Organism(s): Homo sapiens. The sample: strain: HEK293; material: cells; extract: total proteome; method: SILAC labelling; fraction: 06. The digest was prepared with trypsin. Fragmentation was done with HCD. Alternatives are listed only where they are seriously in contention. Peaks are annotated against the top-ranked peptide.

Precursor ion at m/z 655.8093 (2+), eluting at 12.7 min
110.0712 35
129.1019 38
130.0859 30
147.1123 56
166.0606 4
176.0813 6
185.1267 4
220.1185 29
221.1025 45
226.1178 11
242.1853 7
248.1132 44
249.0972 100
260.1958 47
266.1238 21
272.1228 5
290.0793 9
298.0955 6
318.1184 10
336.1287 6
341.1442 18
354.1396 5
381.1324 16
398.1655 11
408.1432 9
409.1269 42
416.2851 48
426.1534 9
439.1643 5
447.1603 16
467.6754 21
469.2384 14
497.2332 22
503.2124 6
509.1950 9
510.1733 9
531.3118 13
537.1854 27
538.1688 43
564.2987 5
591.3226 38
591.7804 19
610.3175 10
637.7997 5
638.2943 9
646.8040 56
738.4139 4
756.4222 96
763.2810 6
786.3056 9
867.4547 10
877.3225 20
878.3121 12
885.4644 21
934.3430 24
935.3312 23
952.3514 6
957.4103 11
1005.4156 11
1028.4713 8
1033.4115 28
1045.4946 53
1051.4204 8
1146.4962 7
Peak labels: b2-NH3 at 249.0972; y7 at 756.4222; precursor-H2O++ at 646.8040; y1 at 147.1123; y9 at 1045.4946; y4 at 416.2851; y2 at 260.1958; b2-H2O at 248.1132; b4-NH3 at 538.1688; b3-NH3 at 409.1269; y1-H2O at 129.1019; immonium H at 110.0712; y1-NH3 at 130.0859; b9-H2O at 1033.4115; b4-H2O at 537.1854; b8-H2O at 934.3430; b8-NH3 at 935.3312; internal-PQDGV at 497.2332; y8 at 885.4644; b8-H2O++ at 467.6754; b2 at 266.1238; b7-H2O at 877.3225; y10++ at 591.7804; internal-PQD at 341.1442; y5 at 531.3118; b7-NH3 at 878.3121; internal-PQ at 226.1178; internal-PQDG at 398.1655; internal-PQDGVI at 610.3175; y8-H2O at 867.4547; b5-NH3++ at 318.1184; internal-C[+57.0215]E at 290.0793; b3-H2O at 408.1432; b3 at 426.1534; b9 at 1051.4204; y9-NH3 at 1028.4713; y2-H2O at 242.1853; b10-H2O at 1146.4962; b8 at 952.3514; internal-HC[+57.0215] at 298.0955; b6-NH3 at 763.2810; b7-H2O++ at 439.1643; internal-DGV at 272.1228; y7-H2O at 738.4139
Ranking:
  QHC[+57.0215]EPQDGVIK (99%)
PTMs: carbamidomethylation on C3; Molecular formula: C54H87N17O19S; Calculated monoisotopic mass: 1309.6085 Da; From protein: Bromodomain adjacent to zinc finger domain protein 1A (BAZ1A, Q9NRL2); Protein positions: 230-240; Protein's organism: Homo sapiens; Neutral mass: 1309.604 Da; Order not fixed by the main ion series: P5-Q6